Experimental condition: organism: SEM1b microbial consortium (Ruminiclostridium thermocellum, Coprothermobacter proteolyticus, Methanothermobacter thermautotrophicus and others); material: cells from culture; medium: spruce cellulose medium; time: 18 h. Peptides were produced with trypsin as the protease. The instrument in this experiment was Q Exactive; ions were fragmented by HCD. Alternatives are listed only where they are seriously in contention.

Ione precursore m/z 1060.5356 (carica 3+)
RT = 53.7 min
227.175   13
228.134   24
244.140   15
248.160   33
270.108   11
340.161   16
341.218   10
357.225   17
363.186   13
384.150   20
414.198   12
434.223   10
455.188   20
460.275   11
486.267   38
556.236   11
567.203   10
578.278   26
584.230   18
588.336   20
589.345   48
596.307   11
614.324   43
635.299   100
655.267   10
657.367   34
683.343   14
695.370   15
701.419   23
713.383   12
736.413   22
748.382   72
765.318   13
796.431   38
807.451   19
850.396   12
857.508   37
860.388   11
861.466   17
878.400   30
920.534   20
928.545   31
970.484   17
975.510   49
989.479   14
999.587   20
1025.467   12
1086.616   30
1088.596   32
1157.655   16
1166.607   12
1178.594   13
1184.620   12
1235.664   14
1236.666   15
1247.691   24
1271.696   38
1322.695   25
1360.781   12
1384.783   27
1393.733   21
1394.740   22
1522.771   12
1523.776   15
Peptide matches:
  SRLEGAC[Trioxidation]IFGQSGGPTSVINASAAGVIQEALK	90%
Modifications: trioxidation on C7 | Molecular formula: C134H223N39O48S | Monoisotopic mass: 3178.5928 Da | Mass error: -2.5 ppm | Share of listed intensity explained: 33% | From protein: Pyrophosphate--fructose 6-phosphate 1-phosphotransferase (pfp, A3DCA6) | Precursor neutral mass: 3178.585 Da | Stretches of unproven order: S1-R2, G5-A6, G10-V18, G25-V26, E29-K32
Identified fragments:
b6+: 614.324
b4+: 486.267
y13+: 1271.696
y8+: 857.508
y9+: 928.545
y11+: 1086.616
b8+: 878.400
y14+: 1384.783
internal AGV: 228.134
y6+: 701.419
y5+: 588.336
y10+: 999.587
b3+: 357.225
y12+: 1157.655
b2+: 244.140
b7+: 765.318
b9+: 1025.467
y4+: 460.275
b8-H2O+: 860.388
internal VIQ: 341.218